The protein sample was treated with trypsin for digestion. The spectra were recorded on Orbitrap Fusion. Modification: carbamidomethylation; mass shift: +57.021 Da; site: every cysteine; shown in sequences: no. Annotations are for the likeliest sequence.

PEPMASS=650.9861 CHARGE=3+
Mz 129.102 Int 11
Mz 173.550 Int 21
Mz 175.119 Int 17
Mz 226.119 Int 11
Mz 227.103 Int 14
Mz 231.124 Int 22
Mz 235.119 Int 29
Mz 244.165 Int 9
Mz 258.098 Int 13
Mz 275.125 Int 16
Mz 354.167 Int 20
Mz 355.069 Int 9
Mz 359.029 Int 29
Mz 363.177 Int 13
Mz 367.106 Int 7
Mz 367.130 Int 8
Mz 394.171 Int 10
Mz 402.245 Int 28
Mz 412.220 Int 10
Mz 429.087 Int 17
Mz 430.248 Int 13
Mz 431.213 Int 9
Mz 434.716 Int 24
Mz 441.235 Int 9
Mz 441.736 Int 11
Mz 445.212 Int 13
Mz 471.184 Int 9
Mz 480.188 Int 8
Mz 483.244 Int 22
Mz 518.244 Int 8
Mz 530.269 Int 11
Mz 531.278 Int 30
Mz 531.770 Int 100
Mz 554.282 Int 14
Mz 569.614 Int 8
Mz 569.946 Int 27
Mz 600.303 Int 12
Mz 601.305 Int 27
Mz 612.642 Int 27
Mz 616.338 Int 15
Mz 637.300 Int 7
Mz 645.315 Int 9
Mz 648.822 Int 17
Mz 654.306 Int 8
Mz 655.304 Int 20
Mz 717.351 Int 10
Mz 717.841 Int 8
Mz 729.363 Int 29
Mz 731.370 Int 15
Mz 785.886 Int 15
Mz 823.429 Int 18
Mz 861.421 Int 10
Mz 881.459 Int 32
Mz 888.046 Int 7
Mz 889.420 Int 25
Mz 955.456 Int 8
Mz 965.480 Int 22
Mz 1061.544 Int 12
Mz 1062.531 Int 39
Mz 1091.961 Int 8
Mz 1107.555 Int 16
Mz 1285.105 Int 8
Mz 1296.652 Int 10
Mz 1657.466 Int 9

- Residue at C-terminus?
  Arginine (R)

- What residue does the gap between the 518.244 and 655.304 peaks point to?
  With a residue mass of 137.059, histidine (H) matches the gap of 137.060.

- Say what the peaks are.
  y1 (175.119); y4 (402.245); y6 (616.338); y7 (731.370); y8^2+ (434.716); y9 (965.480); y9^2+ (483.244); y10 (1062.531); y10^2+ (531.770); y11^2+ (600.303); y12 (1296.652); y12^2+ (648.822); y13^2+ (717.351); y14^2+ (785.886); y15^3+ (569.946); y16^3+ (612.642); b4 (518.244); b5 (655.304); b7 (889.420); b7^2+ (445.212); b12^2+ (717.841); b2-H2O (226.119); b2-NH3 (227.103); b3-H2O (363.177); b5-H2O (637.300); a7 (861.421); precursor-NH3^3+ (645.315); int. HP (235.119); int. HH (275.125)

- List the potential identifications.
  DKHHHPHPPHDVN[Deamidated]GVAR 0.98